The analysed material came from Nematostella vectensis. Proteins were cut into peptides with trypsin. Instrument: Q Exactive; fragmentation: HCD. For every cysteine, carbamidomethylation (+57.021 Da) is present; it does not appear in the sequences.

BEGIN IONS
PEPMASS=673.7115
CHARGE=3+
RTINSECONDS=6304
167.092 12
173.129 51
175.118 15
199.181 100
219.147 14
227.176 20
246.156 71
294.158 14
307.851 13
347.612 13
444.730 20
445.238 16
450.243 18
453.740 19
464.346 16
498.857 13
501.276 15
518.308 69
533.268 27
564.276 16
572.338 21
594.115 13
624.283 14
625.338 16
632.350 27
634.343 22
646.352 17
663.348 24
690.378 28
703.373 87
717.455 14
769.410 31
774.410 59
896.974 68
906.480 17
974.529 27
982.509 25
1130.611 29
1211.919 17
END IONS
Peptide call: ILPIDTHVGVSIAGLTADAR
Chance of being right: 90%
Modifications: none; Chemical formula: C89H151N25O28; Calculated mass: 2018.1160 Da; Precursor error: -1.7 ppm; Measured neutral mass: 2018.113 Da
What each peak is: 175.118 y1+ | 199.181 a2+ | 227.176 b2+ | 246.156 y2+ | 294.158 int. HVG | 533.268 y5+ | 564.276 int. PIDTH | 646.352 y6+ | 663.348 int. PIDTHV | 703.373 y7+ | 774.410 y8+ | 896.974 y18++ | 974.529 y10+ | 1130.611 y12+